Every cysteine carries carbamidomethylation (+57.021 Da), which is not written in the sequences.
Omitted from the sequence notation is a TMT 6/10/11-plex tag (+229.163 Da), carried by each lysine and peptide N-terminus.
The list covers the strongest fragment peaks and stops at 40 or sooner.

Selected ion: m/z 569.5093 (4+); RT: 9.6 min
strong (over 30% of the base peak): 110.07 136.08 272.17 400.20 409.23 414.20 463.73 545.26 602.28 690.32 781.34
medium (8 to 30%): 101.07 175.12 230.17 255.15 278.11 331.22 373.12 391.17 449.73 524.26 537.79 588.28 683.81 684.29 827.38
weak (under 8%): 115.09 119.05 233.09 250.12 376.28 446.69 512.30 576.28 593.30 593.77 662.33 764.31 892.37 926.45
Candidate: DGSSNHVYNYQPCDHPR
Probability correct: 99%
Other contenders: -
Modifications: only the fixed ones | Formula: C93[13C]4H140N29[15N]O32S | Matched intensity: 91% | Bond coverage: 13 of 16 | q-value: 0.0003 | Stretches of unproven order: D1-S4
Fragment assignments:
101.07,imm. Q
110.07,imm. H
136.08,imm. Y
175.12,y1
230.17,tag ion
250.12,internal YN-CO
255.15,y2-NH3
272.17,y2
278.11,internal YN
373.12,internal PCD
391.17,y6^2+
400.20,internal HVY
409.23,y3
414.20,b6^2+
446.69,y7-NH3^2+
463.73,b7^2+
524.26,y4
545.26,b8^2+
576.28,b4
593.77,b9-NH3^2+
602.28,b9^2+
662.33,a5
683.81,b10^2+
684.29,y5
690.32,b5
764.31,y6-NH3
781.34,y6
827.38,b6
892.37,y7-NH3
926.45,b7

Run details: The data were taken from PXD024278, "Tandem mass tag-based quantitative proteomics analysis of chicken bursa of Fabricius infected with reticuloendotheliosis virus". Sampled organism(s): Gallus gallus. Recorded for this sample: strain: specific-pathogen-free chicken; material: bursa of Fabricius; fraction: 5. Digest: trypsin. For these measurements the instrument was Q Exactive Plus and fragmentation was done by HCD.